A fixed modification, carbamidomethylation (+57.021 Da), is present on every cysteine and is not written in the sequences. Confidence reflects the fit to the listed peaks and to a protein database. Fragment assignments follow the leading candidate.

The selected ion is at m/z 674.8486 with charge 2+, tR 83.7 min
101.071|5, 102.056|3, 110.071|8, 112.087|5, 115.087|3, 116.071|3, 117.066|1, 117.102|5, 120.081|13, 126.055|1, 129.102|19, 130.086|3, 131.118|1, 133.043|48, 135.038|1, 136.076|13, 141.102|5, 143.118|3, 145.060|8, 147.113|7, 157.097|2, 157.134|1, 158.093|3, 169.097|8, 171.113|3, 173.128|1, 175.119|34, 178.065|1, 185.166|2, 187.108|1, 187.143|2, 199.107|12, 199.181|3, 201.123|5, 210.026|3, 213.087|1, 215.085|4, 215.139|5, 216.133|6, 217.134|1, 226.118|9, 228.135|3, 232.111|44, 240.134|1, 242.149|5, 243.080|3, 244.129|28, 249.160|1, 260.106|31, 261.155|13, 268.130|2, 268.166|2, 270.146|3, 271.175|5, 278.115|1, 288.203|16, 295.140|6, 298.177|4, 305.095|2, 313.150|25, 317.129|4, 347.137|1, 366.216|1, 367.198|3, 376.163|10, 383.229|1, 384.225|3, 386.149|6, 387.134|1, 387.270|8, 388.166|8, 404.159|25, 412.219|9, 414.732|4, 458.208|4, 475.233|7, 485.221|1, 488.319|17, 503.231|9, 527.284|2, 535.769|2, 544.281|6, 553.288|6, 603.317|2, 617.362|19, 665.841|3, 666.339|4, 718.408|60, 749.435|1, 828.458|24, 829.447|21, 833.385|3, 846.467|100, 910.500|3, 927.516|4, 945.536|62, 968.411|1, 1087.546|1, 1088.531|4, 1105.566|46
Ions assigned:
mz,ion
175.119,y1 +R
288.203,y2 +L
387.270,y3 +V
488.319,y4 +T
617.362,y5 +E
718.408,y6 +T
846.467,y7 +Q
945.536,y8 +V
1105.566,y9 +C
553.288,y9^2+
145.060,b2 +SG
244.129,b3 +V
404.159,b4 +C
503.231,b5 +V
158.093,y1-NH3
271.175,y2-NH3
828.458,y7-H2O
829.447,y7-NH3
414.732,y7-H2O^2+
1087.546,y9-H2O
1088.531,y9-NH3
544.281,y9-H2O^2+
226.118,b3-H2O
386.149,b4-H2O
485.221,b5-H2O
117.066,a2
216.133,a3
376.163,a4
475.233,a5
665.841,p-H2O^2+
666.339,p-NH3^2+
129.102,int. GV-CO
157.097,int. GV
173.128,int. TV-CO
201.123,int. TV
228.135,int. VQ
232.111,int. VC-CO
260.106,int. VC
317.129,int. GVC
388.166,int. CVQ
101.071,imm(Q)
102.056,imm(E)
112.087,imm(R-NH3)
133.043,imm(C(cam))
Assignment: SGVCVQTETVLR [99%]
Calculated monoisotopic mass: 1347.6816 Da
Precursor mass error: +0.7 ppm
Share of listed intensity explained: 77%
Measured neutral mass: 1347.683 Da

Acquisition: The specimen is from Homo sapiens. Ions fragmented via HCD.